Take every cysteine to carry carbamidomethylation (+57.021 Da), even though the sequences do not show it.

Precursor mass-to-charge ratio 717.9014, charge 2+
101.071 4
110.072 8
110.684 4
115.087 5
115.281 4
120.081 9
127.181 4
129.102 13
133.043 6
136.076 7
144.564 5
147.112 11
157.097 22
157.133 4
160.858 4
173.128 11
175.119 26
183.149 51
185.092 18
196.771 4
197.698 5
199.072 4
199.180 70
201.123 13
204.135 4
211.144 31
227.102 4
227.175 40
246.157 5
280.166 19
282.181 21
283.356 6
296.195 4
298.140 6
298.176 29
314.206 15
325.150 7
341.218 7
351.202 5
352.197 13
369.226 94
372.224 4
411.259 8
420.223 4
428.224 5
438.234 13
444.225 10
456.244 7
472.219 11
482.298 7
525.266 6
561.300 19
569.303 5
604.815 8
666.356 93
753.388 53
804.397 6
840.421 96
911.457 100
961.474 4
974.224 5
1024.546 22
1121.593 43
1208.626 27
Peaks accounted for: 911.46 y9; 840.42 y8; 369.23 y3; 666.36 y6; 199.18 a2; 753.39 y7; 183.15 internal-PL-CO; 1121.59 y11; 227.18 b2; 211.14 internal-PL; 298.18 internal-ISP; 1208.63 y12; 175.12 y1; 157.10 internal-SP-CO; 1024.55 y10; 282.18 internal-PLA; 280.17 internal-ISP-H2O; 561.30 y11++; 185.09 internal-SP; 314.21 b3; 201.12 internal-IS; 352.20 y3-NH3; 173.13 internal-IS-CO; 604.82 y12++; 411.26 b4; 456.24 internal-PLASS; 298.14 internal-PAE; 569.30 y5; 296.20 b3-H2O; 227.10 internal-EP
Top candidate: LISPLASSPAEPPR
P(correct): 99%
Modified residues: none
Elemental formula: C64H107N17O20
Theoretical neutral mass: 1433.7878 Da
Mass error: +0.3 ppm
Explained intensity: 82%
Cleavages seen: 10 of 13
Measured neutral mass: 1433.788 Da
Stretches of unproven order: A10-E11

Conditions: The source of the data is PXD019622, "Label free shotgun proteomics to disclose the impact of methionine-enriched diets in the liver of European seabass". organism=Dicentrarchus labrax. Sample conditions: material: liver; time: 85 days of feeding. The digesting enzyme was trypsin. What were the spectra measured on? Q Exactive.